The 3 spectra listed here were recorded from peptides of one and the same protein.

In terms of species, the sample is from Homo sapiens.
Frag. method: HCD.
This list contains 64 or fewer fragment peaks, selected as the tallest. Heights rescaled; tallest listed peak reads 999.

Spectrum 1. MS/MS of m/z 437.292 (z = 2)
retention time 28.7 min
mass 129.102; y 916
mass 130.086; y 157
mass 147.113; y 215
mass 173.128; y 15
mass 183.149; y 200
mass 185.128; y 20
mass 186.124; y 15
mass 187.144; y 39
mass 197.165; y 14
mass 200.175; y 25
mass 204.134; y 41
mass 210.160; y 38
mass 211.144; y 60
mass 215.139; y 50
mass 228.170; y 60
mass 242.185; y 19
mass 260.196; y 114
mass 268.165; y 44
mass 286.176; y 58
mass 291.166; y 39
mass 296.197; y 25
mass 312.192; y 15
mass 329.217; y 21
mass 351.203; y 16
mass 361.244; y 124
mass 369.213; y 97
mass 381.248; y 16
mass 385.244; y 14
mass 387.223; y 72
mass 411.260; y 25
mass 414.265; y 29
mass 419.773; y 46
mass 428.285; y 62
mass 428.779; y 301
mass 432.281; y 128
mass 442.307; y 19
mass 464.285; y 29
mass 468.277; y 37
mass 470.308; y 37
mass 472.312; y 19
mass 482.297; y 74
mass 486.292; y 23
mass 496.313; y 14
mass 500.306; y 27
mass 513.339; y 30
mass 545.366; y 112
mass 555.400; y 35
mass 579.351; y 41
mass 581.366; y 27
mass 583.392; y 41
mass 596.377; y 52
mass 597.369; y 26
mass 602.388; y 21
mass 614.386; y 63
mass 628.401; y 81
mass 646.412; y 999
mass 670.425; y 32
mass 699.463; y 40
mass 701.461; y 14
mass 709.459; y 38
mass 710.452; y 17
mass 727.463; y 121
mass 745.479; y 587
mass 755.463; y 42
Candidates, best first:
1) KVTLATLK 0.99
Matched peaks:
mass 129.102; y 916; assignment y1-H2O+
mass 130.086; y 157; assignment y1-NH3+
mass 147.113; y 215; assignment y1+
mass 173.128; y 15; assignment ?
mass 183.149; y 200; assignment ?
mass 185.128; y 20; assignment LA internal
mass 186.124; y 15; assignment ?
mass 187.144; y 39; assignment TL-CO internal
mass 197.165; y 14; assignment ?
mass 200.175; y 25; assignment a2+
mass 204.134; y 41; assignment ?
mass 210.160; y 38; assignment b2-H2O+
mass 211.144; y 60; assignment b2-NH3+
mass 215.139; y 50; assignment TL internal
mass 228.170; y 60; assignment b2+
mass 242.185; y 19; assignment y2-H2O+
mass 260.196; y 114; assignment y2+
mass 268.165; y 44; assignment TLA-H2O internal
mass 286.176; y 58; assignment TLA internal
mass 291.166; y 39; assignment ?
mass 296.197; y 25; assignment ?
mass 312.192; y 15; assignment b3-NH3+
mass 329.217; y 21; assignment b3+
mass 351.203; y 16; assignment ?
mass 361.244; y 124; assignment y3+
mass 369.213; y 97; assignment ?
mass 381.248; y 16; assignment ?
mass 385.244; y 14; assignment VTLA internal
mass 387.223; y 72; assignment TLAT internal
mass 411.260; y 25; assignment ?
mass 414.265; y 29; assignment ?
mass 419.773; y 46; assignment ?
mass 428.285; y 62; assignment precursor-H2O++
mass 428.779; y 301; assignment precursor-NH3++
mass 432.281; y 128; assignment y4+
mass 442.307; y 19; assignment b4+
mass 464.285; y 29; assignment ?
mass 468.277; y 37; assignment ?
mass 470.308; y 37; assignment ?
mass 472.312; y 19; assignment ?
mass 482.297; y 74; assignment ?
mass 486.292; y 23; assignment ?
mass 496.313; y 14; assignment b5-NH3+
mass 500.306; y 27; assignment ?
mass 513.339; y 30; assignment b5+
mass 545.366; y 112; assignment y5+
mass 555.400; y 35; assignment ?
mass 579.351; y 41; assignment ?
mass 581.366; y 27; assignment ?
mass 583.392; y 41; assignment ?
mass 596.377; y 52; assignment b6-H2O+
mass 597.369; y 26; assignment ?
mass 602.388; y 21; assignment ?
mass 614.386; y 63; assignment b6+
mass 628.401; y 81; assignment y6-H2O+
mass 646.412; y 999; assignment y6+
mass 670.425; y 32; assignment ?
mass 699.463; y 40; assignment ?
mass 701.461; y 14; assignment ?
mass 709.459; y 38; assignment b7-H2O+
mass 710.452; y 17; assignment ?
mass 727.463; y 121; assignment ?
mass 745.479; y 587; assignment y7+
mass 755.463; y 42; assignment ?

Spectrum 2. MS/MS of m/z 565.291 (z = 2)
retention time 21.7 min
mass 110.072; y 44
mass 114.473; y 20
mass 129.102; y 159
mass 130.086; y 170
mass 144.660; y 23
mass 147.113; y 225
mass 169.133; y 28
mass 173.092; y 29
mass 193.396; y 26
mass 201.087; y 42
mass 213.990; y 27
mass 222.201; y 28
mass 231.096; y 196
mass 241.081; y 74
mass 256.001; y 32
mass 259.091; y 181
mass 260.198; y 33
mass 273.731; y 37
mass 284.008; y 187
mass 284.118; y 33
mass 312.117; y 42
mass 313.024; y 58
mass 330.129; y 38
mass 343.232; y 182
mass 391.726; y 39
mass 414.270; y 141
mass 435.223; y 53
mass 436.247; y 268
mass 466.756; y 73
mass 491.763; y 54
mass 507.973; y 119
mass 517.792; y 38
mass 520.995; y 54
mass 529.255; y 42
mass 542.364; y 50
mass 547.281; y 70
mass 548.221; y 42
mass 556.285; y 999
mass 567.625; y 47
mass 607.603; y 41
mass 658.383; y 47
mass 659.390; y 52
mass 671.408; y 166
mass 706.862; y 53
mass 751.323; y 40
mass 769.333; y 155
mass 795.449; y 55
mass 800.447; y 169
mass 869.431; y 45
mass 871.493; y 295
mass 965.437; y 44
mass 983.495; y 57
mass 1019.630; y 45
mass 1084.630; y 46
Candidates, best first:
1) EEAEEKAPVK 0.99
Matched peaks:
mass 110.072; y 44; assignment ?
mass 114.473; y 20; assignment ?
mass 129.102; y 159; assignment y1-H2O+
mass 130.086; y 170; assignment y1-NH3+
mass 144.660; y 23; assignment ?
mass 147.113; y 225; assignment y1+
mass 169.133; y 28; assignment ?
mass 173.092; y 29; assignment EA-CO internal
mass 193.396; y 26; assignment ?
mass 201.087; y 42; assignment EA internal
mass 213.990; y 27; assignment ?
mass 222.201; y 28; assignment ?
mass 231.096; y 196; assignment a2+
mass 241.081; y 74; assignment b2-H2O+
mass 256.001; y 32; assignment ?
mass 259.091; y 181; assignment b2+
mass 260.198; y 33; assignment ?
mass 273.731; y 37; assignment ?
mass 284.008; y 187; assignment ?
mass 284.118; y 33; assignment ?
mass 312.117; y 42; assignment b3-H2O+
mass 313.024; y 58; assignment ?
mass 330.129; y 38; assignment b3+
mass 343.232; y 182; assignment y3+
mass 391.726; y 39; assignment y7-H2O++
mass 414.270; y 141; assignment y4+
mass 435.223; y 53; assignment ?
mass 436.247; y 268; assignment y8++
mass 466.756; y 73; assignment ?
mass 491.763; y 54; assignment y9-H2O++
mass 507.973; y 119; assignment ?
mass 517.792; y 38; assignment ?
mass 520.995; y 54; assignment ?
mass 529.255; y 42; assignment ?
mass 542.364; y 50; assignment y5+
mass 547.281; y 70; assignment ?
mass 548.221; y 42; assignment ?
mass 556.285; y 999; assignment precursor-H2O++
mass 567.625; y 47; assignment ?
mass 607.603; y 41; assignment ?
mass 658.383; y 47; assignment ?
mass 659.390; y 52; assignment ?
mass 671.408; y 166; assignment y6+
mass 706.862; y 53; assignment ?
mass 751.323; y 40; assignment ?
mass 769.333; y 155; assignment b7-H2O+
mass 795.449; y 55; assignment ?
mass 800.447; y 169; assignment y7+
mass 869.431; y 45; assignment ?
mass 871.493; y 295; assignment y8+
mass 965.437; y 44; assignment ?
mass 983.495; y 57; assignment y9-NH3+
mass 1019.630; y 45; assignment ?
mass 1084.630; y 46; assignment ?

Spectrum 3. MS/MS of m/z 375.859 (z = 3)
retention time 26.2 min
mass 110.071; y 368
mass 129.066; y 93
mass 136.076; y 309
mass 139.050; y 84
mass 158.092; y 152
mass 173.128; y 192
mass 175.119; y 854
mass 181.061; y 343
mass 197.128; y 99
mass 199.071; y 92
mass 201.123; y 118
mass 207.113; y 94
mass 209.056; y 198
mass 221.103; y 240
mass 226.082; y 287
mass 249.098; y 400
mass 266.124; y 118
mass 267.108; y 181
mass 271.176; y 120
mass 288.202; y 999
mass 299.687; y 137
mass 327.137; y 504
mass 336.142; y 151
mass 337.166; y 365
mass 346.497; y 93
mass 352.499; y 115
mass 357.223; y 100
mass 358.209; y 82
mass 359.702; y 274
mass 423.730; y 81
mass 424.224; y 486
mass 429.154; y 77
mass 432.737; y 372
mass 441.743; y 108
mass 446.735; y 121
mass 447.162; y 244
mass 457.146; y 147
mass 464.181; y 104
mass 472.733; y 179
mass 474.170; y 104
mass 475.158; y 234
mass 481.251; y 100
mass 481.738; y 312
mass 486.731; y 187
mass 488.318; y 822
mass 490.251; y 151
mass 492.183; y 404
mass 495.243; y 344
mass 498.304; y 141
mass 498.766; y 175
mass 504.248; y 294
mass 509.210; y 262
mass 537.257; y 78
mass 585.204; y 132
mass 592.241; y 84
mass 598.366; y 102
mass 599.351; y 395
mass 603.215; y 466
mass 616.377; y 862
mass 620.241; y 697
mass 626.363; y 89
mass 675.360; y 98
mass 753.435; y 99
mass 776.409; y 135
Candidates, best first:
1) ENEHQLSLR 0.99
Matched peaks:
mass 110.071; y 368; assignment imm H
mass 129.066; y 93; assignment ?
mass 136.076; y 309; assignment ?
mass 139.050; y 84; assignment ?
mass 158.092; y 152; assignment y1-NH3+
mass 173.128; y 192; assignment LS-CO internal
mass 175.119; y 854; assignment y1+
mass 181.061; y 343; assignment ?
mass 197.128; y 99; assignment ?
mass 199.071; y 92; assignment ?
mass 201.123; y 118; assignment LS internal
mass 207.113; y 94; assignment ?
mass 209.056; y 198; assignment ?
mass 221.103; y 240; assignment ?
mass 226.082; y 287; assignment b2-H2O+
mass 249.098; y 400; assignment EH-H2O internal
mass 266.124; y 118; assignment HQ internal
mass 267.108; y 181; assignment EH internal
mass 271.176; y 120; assignment y2-NH3+
mass 288.202; y 999; assignment y2+
mass 299.687; y 137; assignment y5-H2O++
mass 327.137; y 504; assignment ?
mass 336.142; y 151; assignment ?
mass 337.166; y 365; assignment ?
mass 346.497; y 93; assignment ?
mass 352.499; y 115; assignment ?
mass 357.223; y 100; assignment y3-H2O+
mass 358.209; y 82; assignment y3-NH3+
mass 359.702; y 274; assignment ?
mass 423.730; y 81; assignment ?
mass 424.224; y 486; assignment ?
mass 429.154; y 77; assignment ?
mass 432.737; y 372; assignment y7-H2O++
mass 441.743; y 108; assignment y7++
mass 446.735; y 121; assignment ?
mass 447.162; y 244; assignment ?
mass 457.146; y 147; assignment ?
mass 464.181; y 104; assignment ?
mass 472.733; y 179; assignment ?
mass 474.170; y 104; assignment ?
mass 475.158; y 234; assignment ?
mass 481.251; y 100; assignment ?
mass 481.738; y 312; assignment ?
mass 486.731; y 187; assignment ?
mass 488.318; y 822; assignment y4+
mass 490.251; y 151; assignment y8-NH3++
mass 492.183; y 404; assignment b4-H2O+
mass 495.243; y 344; assignment ?
mass 498.304; y 141; assignment ?
mass 498.766; y 175; assignment y8++
mass 504.248; y 294; assignment ?
mass 509.210; y 262; assignment NEHQ internal
mass 537.257; y 78; assignment ?
mass 585.204; y 132; assignment ?
mass 592.241; y 84; assignment ?
mass 598.366; y 102; assignment y5-H2O+
mass 599.351; y 395; assignment y5-NH3+
mass 603.215; y 466; assignment ?
mass 616.377; y 862; assignment y5+
mass 620.241; y 697; assignment b5-H2O+
mass 626.363; y 89; assignment ?
mass 675.360; y 98; assignment ?
mass 753.435; y 99; assignment y6+
mass 776.409; y 135; assignment ?

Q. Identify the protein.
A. Nucleophosmin (NPM1, P06748).

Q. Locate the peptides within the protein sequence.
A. ENEHQLSLR (37-45), KVTLATLK (73-80), EEAEEKAPVK (184-193).

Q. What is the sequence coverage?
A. In residues: 27 of 294, or 9%.